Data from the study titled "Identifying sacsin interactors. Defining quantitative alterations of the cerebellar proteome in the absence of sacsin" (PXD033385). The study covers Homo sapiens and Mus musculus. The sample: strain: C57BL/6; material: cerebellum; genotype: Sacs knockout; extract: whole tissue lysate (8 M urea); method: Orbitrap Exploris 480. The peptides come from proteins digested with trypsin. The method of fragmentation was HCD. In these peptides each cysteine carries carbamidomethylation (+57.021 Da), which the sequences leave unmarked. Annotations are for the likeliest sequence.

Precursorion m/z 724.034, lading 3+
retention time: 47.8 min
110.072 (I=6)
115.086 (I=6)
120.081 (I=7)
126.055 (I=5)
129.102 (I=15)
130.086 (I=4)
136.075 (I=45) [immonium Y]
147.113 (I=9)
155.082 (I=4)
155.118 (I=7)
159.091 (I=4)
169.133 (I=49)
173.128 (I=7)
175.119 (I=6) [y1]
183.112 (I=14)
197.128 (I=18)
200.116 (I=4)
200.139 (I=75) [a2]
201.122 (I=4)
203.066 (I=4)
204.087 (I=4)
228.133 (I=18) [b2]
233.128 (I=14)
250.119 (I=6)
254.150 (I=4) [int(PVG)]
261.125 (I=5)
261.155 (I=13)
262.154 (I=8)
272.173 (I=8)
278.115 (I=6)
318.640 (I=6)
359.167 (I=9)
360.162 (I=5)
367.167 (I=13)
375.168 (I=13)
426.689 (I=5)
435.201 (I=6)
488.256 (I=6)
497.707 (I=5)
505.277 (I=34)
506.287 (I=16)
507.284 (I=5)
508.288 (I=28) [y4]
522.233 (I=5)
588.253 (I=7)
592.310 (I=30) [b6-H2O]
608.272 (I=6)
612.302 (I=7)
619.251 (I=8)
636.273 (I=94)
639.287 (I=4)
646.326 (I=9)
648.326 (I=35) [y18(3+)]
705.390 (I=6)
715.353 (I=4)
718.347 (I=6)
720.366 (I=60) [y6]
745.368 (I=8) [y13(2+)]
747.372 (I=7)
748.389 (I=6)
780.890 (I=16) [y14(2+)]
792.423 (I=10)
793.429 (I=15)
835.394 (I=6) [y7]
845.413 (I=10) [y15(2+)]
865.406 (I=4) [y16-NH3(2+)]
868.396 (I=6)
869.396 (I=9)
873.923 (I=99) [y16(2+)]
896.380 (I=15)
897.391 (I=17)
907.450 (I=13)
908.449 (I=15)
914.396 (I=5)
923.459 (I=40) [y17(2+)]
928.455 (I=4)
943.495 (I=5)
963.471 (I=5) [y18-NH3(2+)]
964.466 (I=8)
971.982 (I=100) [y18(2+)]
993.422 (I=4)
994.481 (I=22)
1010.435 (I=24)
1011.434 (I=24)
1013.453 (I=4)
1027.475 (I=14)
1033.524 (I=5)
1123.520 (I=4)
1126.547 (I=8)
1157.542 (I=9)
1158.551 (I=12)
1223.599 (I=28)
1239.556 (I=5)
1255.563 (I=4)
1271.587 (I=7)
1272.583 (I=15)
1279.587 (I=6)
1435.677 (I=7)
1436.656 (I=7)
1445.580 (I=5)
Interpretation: NLPVGEAGRLAQEDPDYGLR
Certainty: 99%
PTMs: none | Formula: C93H148N28O32 | Calculated mass: 2169.0814 Da | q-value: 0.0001 | From protein: Catalase (Cat, P24270) | Neutral mass: 2169.080 Da
Probably co-isolated: SRDYNPYNYSDSISPFNK (3+, m/z 722.99): y1 147.113, y2 261.155, b3 359.167, y4 505.277, b4 522.233, b5 636.273, y6 705.390, y7 792.423, y8 907.450, y9 994.481, b8 1010.435, y10 1157.542, y11 1271.587